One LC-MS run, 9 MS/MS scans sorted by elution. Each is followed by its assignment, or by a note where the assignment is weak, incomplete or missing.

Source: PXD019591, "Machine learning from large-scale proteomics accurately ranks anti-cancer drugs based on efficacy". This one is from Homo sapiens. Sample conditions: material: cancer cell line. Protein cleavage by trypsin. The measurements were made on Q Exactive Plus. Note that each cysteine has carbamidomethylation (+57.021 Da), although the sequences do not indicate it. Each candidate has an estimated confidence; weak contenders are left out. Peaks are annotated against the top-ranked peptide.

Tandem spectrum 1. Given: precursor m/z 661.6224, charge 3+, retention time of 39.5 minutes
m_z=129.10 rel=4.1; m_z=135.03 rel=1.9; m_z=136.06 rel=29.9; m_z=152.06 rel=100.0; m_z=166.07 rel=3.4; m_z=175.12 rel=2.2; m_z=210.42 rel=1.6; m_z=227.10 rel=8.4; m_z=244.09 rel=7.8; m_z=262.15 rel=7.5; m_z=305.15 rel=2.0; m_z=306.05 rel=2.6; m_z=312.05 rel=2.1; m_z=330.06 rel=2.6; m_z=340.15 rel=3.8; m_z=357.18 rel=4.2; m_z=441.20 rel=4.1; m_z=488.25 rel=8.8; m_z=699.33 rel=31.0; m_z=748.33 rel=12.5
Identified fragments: 175.12 y1, 244.09 b2, 262.15 y2, 340.15 b3-NH3, 357.18 b3, 441.20 int(PEVD), 488.25 y4, 699.33 b13-H3PO4++
Candidate: QDIMPEVDKQSGS[Phospho]PESR
Confidence: more likely than not, 70%
Could also be: QDIMPEVDKQS[Phospho]GSPESR, less likely, 20%
The site of the modification is ambiguous.
Observed mass: 1981.845 Da

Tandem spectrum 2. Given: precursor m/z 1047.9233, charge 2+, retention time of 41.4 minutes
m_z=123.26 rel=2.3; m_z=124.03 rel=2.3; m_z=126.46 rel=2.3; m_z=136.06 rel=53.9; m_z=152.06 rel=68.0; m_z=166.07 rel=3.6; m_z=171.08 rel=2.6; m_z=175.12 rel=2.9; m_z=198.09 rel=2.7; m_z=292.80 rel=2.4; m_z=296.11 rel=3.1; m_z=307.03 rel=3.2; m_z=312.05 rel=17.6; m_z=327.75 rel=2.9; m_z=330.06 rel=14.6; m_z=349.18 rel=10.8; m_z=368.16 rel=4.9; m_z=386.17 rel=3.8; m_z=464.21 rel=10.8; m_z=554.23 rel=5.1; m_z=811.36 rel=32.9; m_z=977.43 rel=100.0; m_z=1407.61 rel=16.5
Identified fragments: 175.12 y1, 198.09 b3-H2O, 349.18 y3, 386.17 b5-H2O, 464.21 y4, 811.36 y7, 977.43 y9-H3PO4, 1407.61 y14-H3PO4
Candidate: GGTTSWGTSGQPS[Phospho]PSYDSSR
Confidence: highly likely, 90%
Bond coverage: 4 of 19
Observed mass: 2093.832 Da

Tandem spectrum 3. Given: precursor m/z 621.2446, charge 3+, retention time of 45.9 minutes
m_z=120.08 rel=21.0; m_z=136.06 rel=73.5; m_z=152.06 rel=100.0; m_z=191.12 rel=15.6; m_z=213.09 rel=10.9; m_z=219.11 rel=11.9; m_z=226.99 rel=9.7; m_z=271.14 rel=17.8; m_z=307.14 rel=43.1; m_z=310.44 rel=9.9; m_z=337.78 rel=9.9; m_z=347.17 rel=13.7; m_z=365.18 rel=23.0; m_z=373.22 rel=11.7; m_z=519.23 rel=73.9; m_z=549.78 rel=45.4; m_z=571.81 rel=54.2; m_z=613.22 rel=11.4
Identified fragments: 120.08 F immonium, 191.12 a2, 219.11 b2, 307.14 y2, 347.17 b3, 519.23 y4
Candidate: AFQLEEGEET[Phospho]EPDCK
Confidence: highly likely, 90%
Bond coverage: 4 of 14
Observed mass: 1860.712 Da

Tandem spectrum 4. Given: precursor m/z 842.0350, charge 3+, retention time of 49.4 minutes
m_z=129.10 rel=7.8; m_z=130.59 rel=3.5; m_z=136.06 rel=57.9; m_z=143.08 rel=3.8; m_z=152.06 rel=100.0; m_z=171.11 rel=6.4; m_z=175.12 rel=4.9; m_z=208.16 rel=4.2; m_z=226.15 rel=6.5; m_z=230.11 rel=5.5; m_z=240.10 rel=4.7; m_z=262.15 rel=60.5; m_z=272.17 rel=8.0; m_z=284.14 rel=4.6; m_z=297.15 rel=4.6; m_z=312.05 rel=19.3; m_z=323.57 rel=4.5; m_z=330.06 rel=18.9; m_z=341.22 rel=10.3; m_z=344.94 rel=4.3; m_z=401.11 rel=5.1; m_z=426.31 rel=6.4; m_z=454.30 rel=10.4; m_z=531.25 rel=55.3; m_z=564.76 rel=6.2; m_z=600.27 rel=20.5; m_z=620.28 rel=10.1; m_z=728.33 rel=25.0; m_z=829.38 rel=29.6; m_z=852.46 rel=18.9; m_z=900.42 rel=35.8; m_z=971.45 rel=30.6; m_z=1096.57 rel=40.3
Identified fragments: 143.08 int(AA), 171.11 b2, 175.12 y1, 230.11 int(TQ), 262.15 y2, 341.22 b4, 426.31 a5, 454.30 b5, 531.25 y5, 600.27 y6-H3PO4, 728.33 y7-H3PO4, 829.38 y8-H3PO4, 900.42 b9, 971.45 y10-H3PO4
Candidate: LGLGLDDESNNQQAAATQS[Phospho]PGDSR
Confidence: highly likely, 90%
Bond coverage: 7 of 23
Observed mass: 2523.083 Da

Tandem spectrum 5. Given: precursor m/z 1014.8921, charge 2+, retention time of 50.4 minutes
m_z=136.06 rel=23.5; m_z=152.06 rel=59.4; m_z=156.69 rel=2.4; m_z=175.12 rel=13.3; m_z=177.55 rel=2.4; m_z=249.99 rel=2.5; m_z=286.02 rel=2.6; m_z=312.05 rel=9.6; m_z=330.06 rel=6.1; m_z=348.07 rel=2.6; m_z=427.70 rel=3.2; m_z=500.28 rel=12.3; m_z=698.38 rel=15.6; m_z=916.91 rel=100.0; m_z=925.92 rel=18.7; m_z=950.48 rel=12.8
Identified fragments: 175.12 y1, 500.28 y4, 698.38 y6
Candidate: MS[Phospho]CFSRPSMS[Phospho]PTPLDR
Confidence: less likely, 20%
Could also be: MSCFS[Phospho]RPSMS[Phospho]PTPLDR, less likely, 15%; MSCFSRPS[Phospho]MS[Phospho]PTPLDR, less likely, 10%; other, about even, 55%
The site of the modification is ambiguous.
Observed mass: 2027.770 Da

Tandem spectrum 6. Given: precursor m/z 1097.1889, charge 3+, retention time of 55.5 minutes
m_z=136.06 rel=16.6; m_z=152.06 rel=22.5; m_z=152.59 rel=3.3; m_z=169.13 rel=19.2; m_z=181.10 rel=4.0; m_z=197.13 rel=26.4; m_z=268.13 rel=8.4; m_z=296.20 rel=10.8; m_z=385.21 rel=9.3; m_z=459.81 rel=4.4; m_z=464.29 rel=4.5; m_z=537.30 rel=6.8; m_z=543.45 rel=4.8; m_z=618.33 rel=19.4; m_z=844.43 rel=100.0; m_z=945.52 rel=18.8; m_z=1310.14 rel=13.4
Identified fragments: 169.13 int(PV-CO), 197.13 int(PV), 268.13 b3-H2O, 296.20 int(PVV), 385.21 b4, 537.30 b6-H2O, 618.33 y5, 844.43 y7, 945.52 y16++
Candidate: TSPVVAPTS[Phospho]EPSS[Phospho]PLHTQLLKDPEPAFQR
Confidence: less likely, 15%
Could also be: TS[Phospho]PVVAPTSEPSS[Phospho]PLHTQLLKDPEPAFQR, less likely, 10%; TSPVVAPTSEPS[Phospho]S[Phospho]PLHTQLLKDPEPAFQR, less likely, 10%; TSPVVAPT[Phospho]SEPSS[Phospho]PLHTQLLKDPEPAFQR, less likely, 5%; other, about even, 60%
The site of the modification is ambiguous.
Observed mass: 3288.545 Da

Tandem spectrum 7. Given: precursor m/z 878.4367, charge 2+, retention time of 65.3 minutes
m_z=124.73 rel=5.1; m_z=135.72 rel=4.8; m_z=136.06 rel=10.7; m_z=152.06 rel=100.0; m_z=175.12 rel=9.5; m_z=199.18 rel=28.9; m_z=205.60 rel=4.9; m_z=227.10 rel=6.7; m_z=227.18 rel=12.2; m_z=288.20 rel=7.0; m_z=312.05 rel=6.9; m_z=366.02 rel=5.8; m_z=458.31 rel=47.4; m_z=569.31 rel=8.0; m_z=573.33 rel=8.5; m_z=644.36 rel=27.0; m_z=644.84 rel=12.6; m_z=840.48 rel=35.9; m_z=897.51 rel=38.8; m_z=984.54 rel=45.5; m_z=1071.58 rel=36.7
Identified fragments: 175.12 y1, 199.18 a2, 227.18 b2, 288.20 y2, 458.31 y4, 573.33 y5, 644.36 y6, 644.84 y13-NH3++, 840.48 y8, 897.51 y9, 984.54 y10, 1071.58 y11
Candidate: LLGS[Phospho]SFSSGPVADGIIR
Confidence: about even, 55%
Could also be: LLGSS[Phospho]FSSGPVADGIIR, about even, 40%
The site of the modification is ambiguous.
Observed mass: 1754.859 Da

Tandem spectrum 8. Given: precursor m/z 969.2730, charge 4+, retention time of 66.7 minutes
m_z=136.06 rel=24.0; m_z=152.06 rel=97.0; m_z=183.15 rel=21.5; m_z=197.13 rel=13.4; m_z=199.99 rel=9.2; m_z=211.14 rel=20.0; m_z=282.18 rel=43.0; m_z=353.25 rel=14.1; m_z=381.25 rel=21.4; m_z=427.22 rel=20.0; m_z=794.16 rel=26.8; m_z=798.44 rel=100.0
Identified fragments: 197.13 b2, 282.18 int(PLA), 353.25 a4, 381.25 b4, 427.22 int(PITD), 798.44 y8
Candidate: VPLAPITDPQQLQLS[Phospho]PLKGLSLVDKENTPPALSGTR
Confidence: less likely, 25%
Could also be: VPLAPITDPQQLQLSPLKGLSLVDKENT[Phospho]PPALSGTR, less likely, 25%; VPLAPITDPQQLQLSPLKGLS[Phospho]LVDKENTPPALSGTR, less likely, 5%; other, about even, 45%
The site of the modification is ambiguous.
Observed mass: 3873.063 Da

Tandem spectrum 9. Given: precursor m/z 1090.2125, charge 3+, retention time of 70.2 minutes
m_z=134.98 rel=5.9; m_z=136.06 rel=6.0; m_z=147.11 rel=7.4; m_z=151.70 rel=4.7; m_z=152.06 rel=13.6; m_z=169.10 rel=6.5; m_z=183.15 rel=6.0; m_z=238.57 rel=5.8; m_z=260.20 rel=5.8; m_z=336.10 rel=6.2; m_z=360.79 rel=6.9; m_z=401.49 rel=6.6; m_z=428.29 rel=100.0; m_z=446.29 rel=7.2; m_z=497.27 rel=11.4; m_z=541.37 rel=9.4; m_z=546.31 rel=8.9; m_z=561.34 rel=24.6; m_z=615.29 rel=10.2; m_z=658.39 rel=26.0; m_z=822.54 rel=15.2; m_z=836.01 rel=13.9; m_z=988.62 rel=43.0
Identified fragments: 147.11 y1, 169.10 int(AP), 260.20 y2, 428.29 y4, 446.29 y9-H3PO4++, 497.27 int(PLSQA), 541.37 y5, 615.29 int(PLSSTE), 822.54 y8, 988.62 y10-H3PO4
Candidate: SEAEDLAEPLSSTEGVAPLSQAPS[Phospho]PLAIPAIK
Confidence: about even, 60%
Could also be: other, about even, 40%
Observed mass: 3267.616 Da